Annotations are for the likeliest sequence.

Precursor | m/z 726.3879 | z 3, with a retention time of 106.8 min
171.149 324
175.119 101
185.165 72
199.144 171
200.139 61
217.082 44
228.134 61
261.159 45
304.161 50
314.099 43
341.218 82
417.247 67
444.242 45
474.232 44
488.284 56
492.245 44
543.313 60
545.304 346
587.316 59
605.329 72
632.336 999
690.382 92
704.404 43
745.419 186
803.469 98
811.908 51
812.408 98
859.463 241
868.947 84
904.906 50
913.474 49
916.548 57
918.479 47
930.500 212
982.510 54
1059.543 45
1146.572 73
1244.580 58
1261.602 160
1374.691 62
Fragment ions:
175.119 → y1 +R
304.161 → y2 +E
417.247 → y3 +L
488.284 → y4 +A
545.304 → y5 +G
632.336 → y6 +S
745.419 → y7 +I
859.463 → y8 +N
930.500 → y9 +A
1059.543 → y10 +E
1146.572 → y11 +S
1261.602 → y12 +D
1374.691 → y13 +I
199.144 → b2 +VV
543.313 → b6
690.382 → b7 +F
803.469 → b8 +L
916.548 → b9 +I
913.474 → y9-NH3
1244.580 → y12-NH3
171.149 → a2
200.139 → internal NI-CO
217.082 → internal SE
228.134 → internal NI
261.159 → internal LF
Candidates:
  VVSSGLFLIDSEANISGALER - high, 99%
Molecular formula: C95H157N25O33 | Calculated mass: 2176.1376 Da | Mass error: +2.0 ppm | Explained intensity: 81% | Backbone bonds with an ion: 16 of 20 | Observed mass: 2176.142 Da | Stretches of unproven order: S3-L6

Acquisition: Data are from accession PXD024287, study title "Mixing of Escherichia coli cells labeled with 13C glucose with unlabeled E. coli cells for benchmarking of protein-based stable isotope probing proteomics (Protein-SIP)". Sample organism: Escherichia coli. Conditions of this sample: strain: K-12; material: cell pellet; medium: M9 minimal medium with glucose. The enzyme used for digestion was trypsin. Instrument: Q Exactive Plus, HCD.